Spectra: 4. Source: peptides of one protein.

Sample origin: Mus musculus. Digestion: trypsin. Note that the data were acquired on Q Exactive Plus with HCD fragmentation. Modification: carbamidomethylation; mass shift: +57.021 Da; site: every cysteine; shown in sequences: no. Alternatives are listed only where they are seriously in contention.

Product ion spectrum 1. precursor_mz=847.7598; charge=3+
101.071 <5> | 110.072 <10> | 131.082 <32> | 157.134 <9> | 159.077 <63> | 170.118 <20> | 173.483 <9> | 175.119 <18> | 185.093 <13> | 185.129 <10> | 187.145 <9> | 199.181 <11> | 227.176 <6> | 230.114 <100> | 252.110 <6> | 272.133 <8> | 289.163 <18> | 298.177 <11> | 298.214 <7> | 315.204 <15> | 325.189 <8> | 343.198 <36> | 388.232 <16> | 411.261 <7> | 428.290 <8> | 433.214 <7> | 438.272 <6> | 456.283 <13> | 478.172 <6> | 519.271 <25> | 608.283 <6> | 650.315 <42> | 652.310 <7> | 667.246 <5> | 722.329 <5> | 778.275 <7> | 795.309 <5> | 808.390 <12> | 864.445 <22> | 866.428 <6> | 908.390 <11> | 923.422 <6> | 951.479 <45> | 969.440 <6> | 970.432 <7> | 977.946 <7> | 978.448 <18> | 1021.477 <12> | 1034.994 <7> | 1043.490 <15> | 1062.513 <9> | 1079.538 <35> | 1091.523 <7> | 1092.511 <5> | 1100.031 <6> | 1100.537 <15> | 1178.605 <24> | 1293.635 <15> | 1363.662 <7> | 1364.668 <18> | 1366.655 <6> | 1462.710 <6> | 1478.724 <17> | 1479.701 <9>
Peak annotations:
* 175.119 = y(1) +R
* 289.163 = y(2) +N
* 388.232 = y(3) +V
* 519.271 = y(4) +M
* 650.315 = y(5) +M
* 864.445 = y(6) +K[hydroxyisobutyryl]
* 951.479 = y(7) +S
* 1079.538 = y(8) +Q
* 1178.605 = y(9) +V
* 1293.635 = y(10) +D
* 1364.668 = y(11) +A
* 1478.724 = y(12) +N
* 808.390 = y(13)^2 +H
* 1043.490 = y(17)^2
* 1100.031 = y(18)^2 +L
* 159.077 = b(2) +SA
* 230.114 = b(3) +A
* 343.198 = b(4) +L
* 456.283 = b(5) +L
* 1363.662 = b(13)
* 272.133 = y(2)-NH3
* 1062.513 = y(8)-NH3
* 977.946 = y(16)-H2O^2
* 978.448 = y(16)-NH3^2
* 1091.523 = y(18)-NH3^2
* 325.189 = b(4)-H2O
* 438.272 = b(5)-H2O
* 131.082 = a(2)
* 315.204 = a(4)
* 428.290 = a(5)
* 157.134 = int(AL-CO)
* 185.129 = int(AL)
* 199.181 = int(LL-CO)
* 227.176 = int(LL)
* 252.110 = int(HN)
* 298.214 = int(ALL)
* 433.214 = int(SK[hydroxyisobutyryl]M)
* 101.071 = Q immonium
* 110.072 = H immonium
* 1100.537 = y(18)^2 iso1
Proposed sequence: SAALLLQNDHNADVQSK[hydroxyisobutyryl]MMVNR 0.90

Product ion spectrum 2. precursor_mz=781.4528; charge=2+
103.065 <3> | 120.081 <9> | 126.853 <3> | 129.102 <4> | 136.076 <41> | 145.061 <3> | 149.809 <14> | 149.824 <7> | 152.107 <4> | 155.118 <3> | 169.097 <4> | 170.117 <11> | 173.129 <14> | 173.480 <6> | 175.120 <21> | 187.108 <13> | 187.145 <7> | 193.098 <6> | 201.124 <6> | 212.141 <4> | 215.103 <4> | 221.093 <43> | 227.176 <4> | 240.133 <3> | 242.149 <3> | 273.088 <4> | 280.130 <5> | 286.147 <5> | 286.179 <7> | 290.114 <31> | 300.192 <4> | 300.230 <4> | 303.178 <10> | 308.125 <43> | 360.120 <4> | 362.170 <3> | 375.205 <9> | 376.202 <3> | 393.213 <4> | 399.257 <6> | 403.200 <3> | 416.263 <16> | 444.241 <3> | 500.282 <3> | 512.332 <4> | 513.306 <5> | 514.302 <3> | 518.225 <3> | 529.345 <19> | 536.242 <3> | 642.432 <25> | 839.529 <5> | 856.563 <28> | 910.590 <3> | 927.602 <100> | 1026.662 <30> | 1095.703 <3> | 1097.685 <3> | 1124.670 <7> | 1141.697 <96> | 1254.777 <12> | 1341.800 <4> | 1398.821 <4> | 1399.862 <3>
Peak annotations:
* 175.120 = y(1) +R
* 303.178 = y(2) +Q
* 416.263 = y(3) +L
* 529.345 = y(4) +L
* 642.432 = y(5) +L
* 856.563 = y(6) +K[hydroxyisobutyryl]
* 927.602 = y(7) +A
* 1026.662 = y(8) +V
* 1141.697 = y(9) +D
* 1254.777 = y(10) +L
* 1341.800 = y(11) +S
* 1398.821 = y(12) +G
* 221.093 = b(2) +YG
* 308.125 = b(3) +S
* 536.242 = b(5) +LD
* 286.147 = y(2)-NH3
* 839.529 = y(6)-NH3
* 1124.670 = y(9)-NH3
* 290.114 = b(3)-H2O
* 403.200 = b(4)-H2O
* 518.225 = b(5)-H2O
* 193.098 = a(2)
* 280.130 = a(3)
* 145.061 = int(GS)
* 173.129 = int(SL-CO)
* 187.108 = int(DV-CO)
* 201.124 = int(SL)
* 215.103 = int(DV)
* 227.176 = int(LL)
* 242.149 = int(LQ)
* 286.179 = int(AK[hydroxyisobutyryl])
* 136.076 = Y immonium
Proposed sequence: YGSLDVAK[hydroxyisobutyryl]LLLQR 0.90

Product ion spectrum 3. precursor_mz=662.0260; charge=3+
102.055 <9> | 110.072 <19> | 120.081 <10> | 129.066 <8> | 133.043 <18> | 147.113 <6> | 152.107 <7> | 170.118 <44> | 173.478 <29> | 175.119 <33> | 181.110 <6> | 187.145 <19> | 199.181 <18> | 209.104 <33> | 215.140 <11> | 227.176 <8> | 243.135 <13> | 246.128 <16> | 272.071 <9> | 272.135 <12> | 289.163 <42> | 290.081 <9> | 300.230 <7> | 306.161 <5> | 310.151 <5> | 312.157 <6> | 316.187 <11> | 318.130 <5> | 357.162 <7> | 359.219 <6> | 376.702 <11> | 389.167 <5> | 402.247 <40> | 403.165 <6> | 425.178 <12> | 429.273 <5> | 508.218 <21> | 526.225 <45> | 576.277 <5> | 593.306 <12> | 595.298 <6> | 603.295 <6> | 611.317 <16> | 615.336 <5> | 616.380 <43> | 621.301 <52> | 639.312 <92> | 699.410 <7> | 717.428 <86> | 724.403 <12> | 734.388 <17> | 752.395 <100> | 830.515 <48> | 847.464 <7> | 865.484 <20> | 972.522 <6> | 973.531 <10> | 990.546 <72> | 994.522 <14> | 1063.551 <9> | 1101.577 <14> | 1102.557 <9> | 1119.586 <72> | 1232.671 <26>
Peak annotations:
* 175.119 = y(1) +R
* 289.163 = y(2) +N
* 402.247 = y(3) +I
* 616.380 = y(4) +K[hydroxyisobutyryl]
* 717.428 = y(5) +T
* 359.219 = y(5)^2
* 830.515 = y(6) +L
* 990.546 = y(7) +C
* 1119.586 = y(8) +E
* 1232.671 = y(9) +I
* 209.104 = b(2) +HA
* 310.151 = b(3) +T
* 425.178 = b(4) +D
* 526.225 = b(5) +T
* 639.312 = b(6) +I
* 752.395 = b(7) +L
* 376.702 = b(7)^2
* 865.484 = b(8) +I
* 994.522 = b(9) +E
* 272.135 = y(2)-NH3
* 699.410 = y(5)-H2O
* 1101.577 = y(8)-H2O
* 1102.557 = y(8)-NH3
* 508.218 = b(5)-H2O
* 621.301 = b(6)-H2O
* 734.388 = b(7)-H2O
* 847.464 = b(8)-H2O
* 181.110 = a(2)
* 611.317 = a(6)
* 724.403 = a(7)
* 187.145 = int(TI-CO)
* 199.181 = int(IL-CO)
* 215.140 = int(TI)
* 227.176 = int(IL)
* 243.135 = int(IE)
* 272.071 = int(EC-H2O)
* 290.081 = int(EC)
* 316.187 = int(TK[hydroxyisobutyryl])
* 318.130 = int(TDT)
* 389.167 = int(ATDT)
* 403.165 = int(IEC)
* 429.273 = int(LTK[hydroxyisobutyryl])
* 102.055 = E immonium
* 110.072 = H immonium
* 133.043 = C(cam) immonium
Proposed sequence: HATDTILIECLTK[hydroxyisobutyryl]INR 0.90

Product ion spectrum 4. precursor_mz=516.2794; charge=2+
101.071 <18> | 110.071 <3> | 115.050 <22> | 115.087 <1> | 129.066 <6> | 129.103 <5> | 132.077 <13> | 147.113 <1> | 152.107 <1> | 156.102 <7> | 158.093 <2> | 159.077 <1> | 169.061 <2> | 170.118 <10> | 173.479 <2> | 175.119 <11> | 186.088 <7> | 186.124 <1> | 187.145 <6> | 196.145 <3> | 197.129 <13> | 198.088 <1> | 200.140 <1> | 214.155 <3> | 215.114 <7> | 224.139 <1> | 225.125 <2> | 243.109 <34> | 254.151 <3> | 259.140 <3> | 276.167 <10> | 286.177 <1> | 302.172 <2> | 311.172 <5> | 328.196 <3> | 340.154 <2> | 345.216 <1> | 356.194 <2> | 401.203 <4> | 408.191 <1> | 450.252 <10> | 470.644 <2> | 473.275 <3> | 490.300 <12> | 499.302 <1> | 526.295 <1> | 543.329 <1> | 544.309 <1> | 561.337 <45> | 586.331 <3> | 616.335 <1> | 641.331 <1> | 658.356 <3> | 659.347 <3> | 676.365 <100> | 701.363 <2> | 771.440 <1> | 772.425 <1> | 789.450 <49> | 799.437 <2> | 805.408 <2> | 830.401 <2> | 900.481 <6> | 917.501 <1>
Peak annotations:
* 175.119 = y(1) +R
* 276.167 = y(2) +T
* 490.300 = y(3) +K[hydroxyisobutyryl]
* 561.337 = y(4) +A
* 676.365 = y(5) +D
* 789.450 = y(6) +I
* 917.501 = y(7) +Q
* 115.050 = b(2) +GG
* 243.109 = b(3) +Q
* 356.194 = b(4) +I
* 158.093 = y(1)-NH3
* 259.140 = y(2)-NH3
* 473.275 = y(3)-NH3
* 543.329 = y(4)-H2O
* 544.309 = y(4)-NH3
* 658.356 = y(5)-H2O
* 771.440 = y(6)-H2O
* 772.425 = y(6)-NH3
* 900.481 = y(7)-NH3
* 450.252 = y(7)-H2O^2
* 215.114 = a(3)
* 328.196 = a(4)
* 186.088 = int(GQ)
* 286.177 = int(AK[hydroxyisobutyryl])
* 401.203 = int(DAK[hydroxyisobutyryl])
* 101.071 = Q immonium
Proposed sequence: GGQIDAK[hydroxyisobutyryl]TR 0.90

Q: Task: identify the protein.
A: Ankyrin-2 (Ank2, Q8C8R3).